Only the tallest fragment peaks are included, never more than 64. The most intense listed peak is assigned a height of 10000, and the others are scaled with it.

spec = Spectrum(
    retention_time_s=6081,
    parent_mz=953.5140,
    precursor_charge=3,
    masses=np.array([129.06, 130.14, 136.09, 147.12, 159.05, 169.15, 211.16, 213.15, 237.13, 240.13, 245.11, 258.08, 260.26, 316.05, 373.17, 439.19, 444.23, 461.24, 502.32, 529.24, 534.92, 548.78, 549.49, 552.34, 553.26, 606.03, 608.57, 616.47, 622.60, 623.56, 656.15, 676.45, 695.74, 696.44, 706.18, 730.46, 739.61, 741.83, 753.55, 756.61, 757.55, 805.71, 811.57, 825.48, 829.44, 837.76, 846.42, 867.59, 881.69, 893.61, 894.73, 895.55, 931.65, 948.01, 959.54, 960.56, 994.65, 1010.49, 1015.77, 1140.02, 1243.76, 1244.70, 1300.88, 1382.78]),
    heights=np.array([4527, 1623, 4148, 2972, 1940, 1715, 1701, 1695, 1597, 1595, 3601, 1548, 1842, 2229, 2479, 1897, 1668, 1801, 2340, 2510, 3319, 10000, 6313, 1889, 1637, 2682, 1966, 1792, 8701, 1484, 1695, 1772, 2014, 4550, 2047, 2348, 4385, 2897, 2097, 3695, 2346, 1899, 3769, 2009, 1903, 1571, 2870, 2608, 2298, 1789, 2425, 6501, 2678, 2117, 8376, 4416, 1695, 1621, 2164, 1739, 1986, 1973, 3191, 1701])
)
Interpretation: RQEDFIGIHFFSPVDKMPLVEIIK
Probability correct: 99%
Mods: none | Chemical formula: C134H208N32O35S | Mass error: +0.0 ppm | Share of listed intensity explained: 39% | Bonds covered: 14 of 23 | From protein: 3-hydroxyacyl-CoA dehydrogenase (MSMEG_5720, A0R465) | Taxon: Mycolicibacterium smegmatis | Observed mass: 2857.520 Da | Stretches of unproven order: R1-D4, I6-G7, F11-S12, P13-V14, D15-M17, P18-L19
What each peak is: 129.06 a1 or y1-H2O; 147.12 y1; 260.26 y2; 373.17 y3; 502.32 y4; 529.24 b4; 548.78 b9++; 622.60 b10++; 676.45 b5; 730.46 b12-H2O++; 739.61 b12++; 753.55 b19+++; 811.57 y7; 837.76 b14++; 846.42 b7; 959.54 b8; 960.56 b8 isotope; 1243.76 b21++ or b10

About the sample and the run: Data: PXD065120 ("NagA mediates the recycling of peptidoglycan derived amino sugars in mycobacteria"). The sample analysed here came from Mycolicibacterium smegmatis. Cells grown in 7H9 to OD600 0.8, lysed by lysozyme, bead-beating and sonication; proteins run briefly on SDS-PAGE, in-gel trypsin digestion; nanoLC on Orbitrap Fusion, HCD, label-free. Recorded for this sample: material: whole cells; medium: Middlebrook 7H9; time: mid-exponential phase (OD600 0.8); genotype: wild type. Peptides were generated by digestion with trypsin. Instrument for these spectra: Orbitrap Fusion. Fragment masses are of low resolution, good to about 0.5 m/z.